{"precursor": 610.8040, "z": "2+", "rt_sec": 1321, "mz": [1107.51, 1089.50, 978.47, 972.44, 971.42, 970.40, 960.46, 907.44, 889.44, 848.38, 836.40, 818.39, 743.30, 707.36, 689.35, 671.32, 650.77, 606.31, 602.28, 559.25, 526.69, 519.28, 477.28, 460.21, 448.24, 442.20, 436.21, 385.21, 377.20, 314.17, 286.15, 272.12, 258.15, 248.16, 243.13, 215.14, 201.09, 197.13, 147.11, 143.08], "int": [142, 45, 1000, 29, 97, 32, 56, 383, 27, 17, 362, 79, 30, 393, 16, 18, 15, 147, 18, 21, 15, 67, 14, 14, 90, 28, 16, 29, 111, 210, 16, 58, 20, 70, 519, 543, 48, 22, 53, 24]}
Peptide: LEAAETSAATEK
Confidence: 99%
Modifications: none | Calculated mass: 1219.5932 Da | Error: +0.2 ppm | Explained intensity: 90% | Backbone bonds with an ion: 10 of 11 | Observed mass: 1219.593 Da | Residues whose order the peaks leave open: T10-E11
Fragment ions: 143.08: AA internal | 147.11: y1 | 201.09: EA internal | 215.14: a2 | 243.13: b2 | 258.15: y2-H2O | 272.12: EAA internal | 314.17: b3 | 377.20: y3 | 385.21: b4 | 448.24: y4 | 519.28: y5 | 606.31: y6 | 689.35: y7-H2O | 707.36: y7 | 818.39: y8-H2O | 836.40: y8 | 907.44: y9 | 960.46: y10-H2O | 978.47: y10 | 1089.50: y11-H2O | 1107.51: y11

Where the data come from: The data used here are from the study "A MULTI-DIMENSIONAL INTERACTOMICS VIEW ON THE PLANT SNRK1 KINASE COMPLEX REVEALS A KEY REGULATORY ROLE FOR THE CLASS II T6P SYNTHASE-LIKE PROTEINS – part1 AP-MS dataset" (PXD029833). Organism: Arabidopsis thaliana. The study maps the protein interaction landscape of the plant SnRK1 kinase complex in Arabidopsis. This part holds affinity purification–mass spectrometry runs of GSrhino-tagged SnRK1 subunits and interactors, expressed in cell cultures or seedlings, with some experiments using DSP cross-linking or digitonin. enzyme=trypsin.